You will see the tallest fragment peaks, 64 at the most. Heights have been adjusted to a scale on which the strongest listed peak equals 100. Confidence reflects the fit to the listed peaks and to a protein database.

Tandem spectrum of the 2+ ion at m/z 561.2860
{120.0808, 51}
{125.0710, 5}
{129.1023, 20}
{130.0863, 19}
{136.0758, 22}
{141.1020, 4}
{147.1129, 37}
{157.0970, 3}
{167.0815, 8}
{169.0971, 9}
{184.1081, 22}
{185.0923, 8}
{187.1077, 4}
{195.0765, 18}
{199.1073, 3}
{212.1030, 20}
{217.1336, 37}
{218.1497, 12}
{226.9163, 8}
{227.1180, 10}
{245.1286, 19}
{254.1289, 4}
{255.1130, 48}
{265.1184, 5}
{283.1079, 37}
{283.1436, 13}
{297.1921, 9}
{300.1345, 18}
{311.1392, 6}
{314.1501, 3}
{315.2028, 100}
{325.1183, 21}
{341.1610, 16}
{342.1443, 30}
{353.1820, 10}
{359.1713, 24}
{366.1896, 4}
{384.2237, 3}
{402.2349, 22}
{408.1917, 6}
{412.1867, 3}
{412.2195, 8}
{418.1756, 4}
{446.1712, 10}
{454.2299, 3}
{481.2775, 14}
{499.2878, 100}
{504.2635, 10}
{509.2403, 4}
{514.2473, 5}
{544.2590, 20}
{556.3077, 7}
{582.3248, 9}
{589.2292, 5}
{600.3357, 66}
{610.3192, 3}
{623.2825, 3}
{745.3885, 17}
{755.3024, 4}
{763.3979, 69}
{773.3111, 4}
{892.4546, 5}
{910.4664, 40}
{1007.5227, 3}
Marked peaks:
y_1 147.1129
y_2 218.1497
y_3 315.2028
y_4 402.2349
y_5 499.2878
y_6 600.3357
y_7 763.3979
y_8 910.4664
y_9 1007.5227
y_9++ 504.2635
b_2 212.1030
b_3 359.1713
b_5 623.2825
y_1-H2O 129.1023
y_1-NH3 130.0863
y_3-H2O 297.1921
y_4-H2O 384.2237
y_5-H2O 481.2775
y_6-H2O 582.3248
y_7-H2O 745.3885
y_8-H2O 892.4546
b_2-NH3 195.0765
b_3-H2O 341.1610
b_3-NH3 342.1443
a_2 184.1081
int PA-CO 141.1020
int PS-CO 157.0970
int PS-H2O 167.0815
int PA 169.0971
int PS 185.0923
int TP 199.1073
int PF-CO 217.1336
int PF 245.1286
int YT 265.1184
int FY-CO 283.1436
int FY 311.1392
int PSPA 353.1820
int PFY 408.1917
int FYT 412.1867
int PFYT 509.2403
imm F 120.0808
imm Y 136.0758
Best hit: NPFYTPSPAK, probability 99%
Monoisotopic mass: 1120.5553 Da | Bond coverage: 9 of 9 | Stretches of unproven order: none

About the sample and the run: Enzyme used for proteolysis: trypsin. Measured on Orbitrap Exploris 480 (HCD).